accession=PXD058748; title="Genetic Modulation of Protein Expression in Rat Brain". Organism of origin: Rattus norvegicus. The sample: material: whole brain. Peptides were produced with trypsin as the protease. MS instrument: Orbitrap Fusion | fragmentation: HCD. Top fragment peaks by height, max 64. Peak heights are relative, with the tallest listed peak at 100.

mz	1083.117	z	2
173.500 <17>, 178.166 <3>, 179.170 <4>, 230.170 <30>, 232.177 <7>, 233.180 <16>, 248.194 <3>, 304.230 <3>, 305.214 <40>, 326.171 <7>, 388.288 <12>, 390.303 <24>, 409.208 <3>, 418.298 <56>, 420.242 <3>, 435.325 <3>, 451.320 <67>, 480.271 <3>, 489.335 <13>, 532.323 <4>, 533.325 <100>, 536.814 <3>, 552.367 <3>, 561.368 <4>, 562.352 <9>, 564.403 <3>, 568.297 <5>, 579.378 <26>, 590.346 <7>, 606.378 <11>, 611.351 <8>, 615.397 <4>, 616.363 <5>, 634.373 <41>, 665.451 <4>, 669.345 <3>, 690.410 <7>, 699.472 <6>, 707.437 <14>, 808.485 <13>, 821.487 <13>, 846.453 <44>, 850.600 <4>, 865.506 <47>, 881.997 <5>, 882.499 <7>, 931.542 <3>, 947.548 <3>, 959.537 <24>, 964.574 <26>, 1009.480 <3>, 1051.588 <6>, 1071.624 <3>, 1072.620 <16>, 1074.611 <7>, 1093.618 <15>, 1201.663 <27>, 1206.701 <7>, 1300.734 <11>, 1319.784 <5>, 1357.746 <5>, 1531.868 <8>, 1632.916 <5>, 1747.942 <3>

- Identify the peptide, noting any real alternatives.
  [TMTpro]-LDTPDLLEVGTQQK[TMTpro] (0.99)

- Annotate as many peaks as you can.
  451.32 = y1 | 579.38 = y2 | 707.44 = y3 | 808.49 = y4 | 865.51 = y5 | 964.57 = y6 | 1093.62 = y7 | 1206.70 = y8 | 1319.78 = y9 | 1531.87 = y11 | 1632.92 = y12 | 1747.94 = y13 | 418.30 = b1 | 533.33 = b2 | 634.37 = b3 | 846.45 = b5 | 959.54 = b6 | 1072.62 = b7 | 1201.66 = b8 | 1300.73 = b9 | 1357.75 = b10 | 561.37 = y2-H2O | 562.35 = y2-NH3 | 690.41 = y3-NH3 | 947.55 = y6-NH3 | 616.36 = b3-H2O | 390.30 = a1 | 606.38 = a3 | 931.54 = a6 | 1074.61 = prec-NH3(2+) | 326.17 = int. PDL | 568.30 = int. PDLLE | 305.21 = tag ion

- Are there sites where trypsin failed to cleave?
  It has none.

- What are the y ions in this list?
  y1, y2, y3, y4, y5, y6, y7, y8, y9, y11, y12 and y13.

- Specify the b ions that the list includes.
  b1, b2, b3, b5, b6, b7, b8, b9 and b10.